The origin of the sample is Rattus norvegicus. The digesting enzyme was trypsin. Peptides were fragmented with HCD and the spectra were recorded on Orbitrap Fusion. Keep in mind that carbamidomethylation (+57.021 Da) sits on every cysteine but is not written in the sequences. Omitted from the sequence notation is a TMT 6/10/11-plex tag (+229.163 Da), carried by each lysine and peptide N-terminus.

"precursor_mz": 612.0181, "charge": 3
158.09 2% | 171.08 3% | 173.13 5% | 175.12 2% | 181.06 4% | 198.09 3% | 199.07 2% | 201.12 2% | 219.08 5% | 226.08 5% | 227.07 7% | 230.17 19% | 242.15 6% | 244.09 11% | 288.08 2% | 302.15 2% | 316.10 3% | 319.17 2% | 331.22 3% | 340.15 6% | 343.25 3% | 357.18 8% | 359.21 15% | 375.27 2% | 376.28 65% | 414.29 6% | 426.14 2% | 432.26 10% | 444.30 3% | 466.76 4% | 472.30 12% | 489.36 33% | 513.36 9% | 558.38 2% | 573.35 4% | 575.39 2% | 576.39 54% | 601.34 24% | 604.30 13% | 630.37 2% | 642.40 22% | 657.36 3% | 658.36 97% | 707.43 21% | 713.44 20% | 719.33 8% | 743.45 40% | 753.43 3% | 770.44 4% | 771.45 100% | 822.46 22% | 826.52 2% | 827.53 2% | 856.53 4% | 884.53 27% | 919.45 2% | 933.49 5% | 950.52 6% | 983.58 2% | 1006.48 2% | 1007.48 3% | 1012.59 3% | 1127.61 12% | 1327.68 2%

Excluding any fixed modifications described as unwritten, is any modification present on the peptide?
No modification to report.

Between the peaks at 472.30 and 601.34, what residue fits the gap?
Difference 129.04, in line with glutamate (E) (residue mass 129.04).

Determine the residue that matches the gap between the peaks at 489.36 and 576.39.
That is a gap of 87.03, so it matches serine (S) (residue mass 87.03).

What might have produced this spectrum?
1) ELEGLLQDMSIK [0.99]

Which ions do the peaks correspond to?
376.28: y1; 489.36: y2; 576.39: y3; 707.43: y4; 822.46: y5; 950.52: y6; 359.21: b1; 472.30: b2; 601.34: b3; 658.36: b4; 771.45: b5; 884.53: b6; 1012.59: b7; 1127.61: b8; 558.38: y3-18; 933.49: y6-17; 466.76: y6-18(2+); 753.43: b5-18; 1327.68: b10-18; 331.22: a1; 444.30: a2; 573.35: a3; 630.37: a4; 743.45: a5; 856.53: a6; 173.13: internal SI-28; 201.12: internal SI; 219.08: internal MS; 242.15: internal LQ; 244.09: internal QD; 357.18: internal LQD; 230.17: whole tag
Likely co-fragmented peptide: LAVEALSSLDGDLSGR [z=3] - 175.12: y1; 319.17: y3; 414.29: b2; 432.26: y4; 513.36: b3; 604.30: y6; 642.40: b4; 713.44: b5; 719.33: y7; 826.52: b6; 919.45: y9; 1006.48: y10